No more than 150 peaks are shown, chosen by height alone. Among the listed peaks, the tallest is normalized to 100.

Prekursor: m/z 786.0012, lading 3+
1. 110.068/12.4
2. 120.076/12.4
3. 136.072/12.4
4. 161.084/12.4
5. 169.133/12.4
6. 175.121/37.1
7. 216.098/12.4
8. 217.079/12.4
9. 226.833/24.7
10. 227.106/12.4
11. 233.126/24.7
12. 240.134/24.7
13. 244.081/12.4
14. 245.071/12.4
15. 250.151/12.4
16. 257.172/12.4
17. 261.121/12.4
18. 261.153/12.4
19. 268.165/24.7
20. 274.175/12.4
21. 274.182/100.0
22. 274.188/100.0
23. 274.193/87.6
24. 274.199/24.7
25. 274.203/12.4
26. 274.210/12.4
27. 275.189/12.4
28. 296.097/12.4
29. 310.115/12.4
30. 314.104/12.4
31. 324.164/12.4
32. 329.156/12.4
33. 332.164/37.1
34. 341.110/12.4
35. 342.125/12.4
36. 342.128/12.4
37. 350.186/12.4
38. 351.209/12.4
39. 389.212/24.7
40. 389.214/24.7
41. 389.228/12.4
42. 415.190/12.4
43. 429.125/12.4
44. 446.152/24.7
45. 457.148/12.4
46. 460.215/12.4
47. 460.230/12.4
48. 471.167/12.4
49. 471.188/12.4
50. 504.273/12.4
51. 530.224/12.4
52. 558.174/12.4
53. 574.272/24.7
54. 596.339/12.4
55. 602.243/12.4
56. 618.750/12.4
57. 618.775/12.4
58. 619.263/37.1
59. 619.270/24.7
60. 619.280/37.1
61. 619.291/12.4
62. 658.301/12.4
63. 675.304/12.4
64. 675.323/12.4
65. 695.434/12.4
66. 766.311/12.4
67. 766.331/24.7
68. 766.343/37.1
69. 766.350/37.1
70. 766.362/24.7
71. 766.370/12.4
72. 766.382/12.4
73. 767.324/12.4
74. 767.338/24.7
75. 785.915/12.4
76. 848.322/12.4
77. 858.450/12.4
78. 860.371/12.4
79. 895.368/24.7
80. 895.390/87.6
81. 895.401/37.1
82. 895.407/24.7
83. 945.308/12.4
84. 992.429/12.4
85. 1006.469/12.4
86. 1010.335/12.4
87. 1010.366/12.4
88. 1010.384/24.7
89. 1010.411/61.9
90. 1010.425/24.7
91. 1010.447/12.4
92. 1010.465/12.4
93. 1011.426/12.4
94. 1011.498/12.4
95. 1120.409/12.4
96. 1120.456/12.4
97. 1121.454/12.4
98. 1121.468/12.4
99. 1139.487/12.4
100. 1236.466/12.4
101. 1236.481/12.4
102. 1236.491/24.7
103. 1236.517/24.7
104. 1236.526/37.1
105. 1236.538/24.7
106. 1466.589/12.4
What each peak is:
  175.121 y1
  268.165 b3-CH4SO
  274.188 y2
  332.164 b3
  342.128 internal-DPE
  389.214 y3
  446.152 internal-SQDD
  460.230 b4
  574.272 b5
  602.243 y5-NH3
  618.750 y10++
  619.270 y5
  675.304 b6
  766.331 y6
  895.390 y7
  1010.411 y8
  1120.456 b10
  1121.454 y9-H2O
  1121.468 b10 M+1
  1236.491 y10
Interpretation: M[+15.9949]IAQNTSQDDPEDEFDDDVR [confident, 99%]
Mods: oxidation on M1
Molecular formula: C94H142N26O43S
Calculated monoisotopic mass: 2354.9445 Da
Mass error: +15.8 ppm
Intensity explained: 28%
Cleavages seen: 12 of 19
Residues whose order the peaks leave open: M1-A3, S7-D10, P11-E12

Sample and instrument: Taxonomy: Chlamydomonas reinhardtii. Proteolysis: trypsin. Data were collected on TripleTOF 5600.